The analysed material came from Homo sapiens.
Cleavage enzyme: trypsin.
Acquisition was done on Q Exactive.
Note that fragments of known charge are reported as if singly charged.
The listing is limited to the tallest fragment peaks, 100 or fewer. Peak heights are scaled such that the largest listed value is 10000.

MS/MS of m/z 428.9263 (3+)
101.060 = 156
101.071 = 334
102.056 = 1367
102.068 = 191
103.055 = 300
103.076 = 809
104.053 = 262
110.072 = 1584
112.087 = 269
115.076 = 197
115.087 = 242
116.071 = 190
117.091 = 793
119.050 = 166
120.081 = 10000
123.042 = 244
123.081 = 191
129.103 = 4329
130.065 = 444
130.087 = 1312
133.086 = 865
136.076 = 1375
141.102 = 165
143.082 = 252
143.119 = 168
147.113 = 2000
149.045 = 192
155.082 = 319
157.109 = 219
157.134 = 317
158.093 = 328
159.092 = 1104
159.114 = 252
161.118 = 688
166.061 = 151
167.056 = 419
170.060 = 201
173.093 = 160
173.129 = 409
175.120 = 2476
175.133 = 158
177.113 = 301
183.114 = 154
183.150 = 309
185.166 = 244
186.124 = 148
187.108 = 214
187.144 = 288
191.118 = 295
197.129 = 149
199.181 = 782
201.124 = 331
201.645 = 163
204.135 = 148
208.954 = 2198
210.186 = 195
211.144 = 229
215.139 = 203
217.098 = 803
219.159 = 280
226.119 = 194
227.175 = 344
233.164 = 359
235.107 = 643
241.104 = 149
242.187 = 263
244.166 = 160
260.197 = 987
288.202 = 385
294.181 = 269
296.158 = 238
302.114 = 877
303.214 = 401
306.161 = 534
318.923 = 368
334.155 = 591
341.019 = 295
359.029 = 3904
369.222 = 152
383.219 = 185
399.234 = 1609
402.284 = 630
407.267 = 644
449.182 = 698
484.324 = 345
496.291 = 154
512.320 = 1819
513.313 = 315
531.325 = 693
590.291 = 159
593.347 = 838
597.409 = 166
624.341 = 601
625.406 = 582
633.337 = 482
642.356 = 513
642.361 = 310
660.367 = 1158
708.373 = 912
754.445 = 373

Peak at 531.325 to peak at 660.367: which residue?
Here the gap is 129.042, a match for glutamate (E) with its residue mass of 129.043.

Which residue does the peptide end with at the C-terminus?
Arginine, R.

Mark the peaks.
{"y1 +R": 175.120, "y2 +K": 303.214, "y3 +V": 402.284, "y3++": 201.645, "y4 +E": 531.325, "y5 +E": 660.367, "b3 +RIE": 399.234, "b4 +L": 512.320, "b5 +L": 625.406, "b6 +E": 754.445, "y1-H2O": 157.109, "y1-NH3": 158.093, "y4-H2O": 513.313, "y5-H2O": 642.356, "b3-H2O++": 191.118, "a4": 484.324, "a5": 597.409, "imm. E": 102.056, "imm. R-NH3": 112.087}

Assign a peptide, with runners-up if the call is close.
RIELLEEVKR (prob. 99%)

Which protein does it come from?
RNA helicase aquarius (AQR, O60306), residues 905 to 914.

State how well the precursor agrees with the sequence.
The computed m/z is 428.9260; the error is therefore +0.7 ppm.

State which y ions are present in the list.
y1, y2, y3, y4 and y5.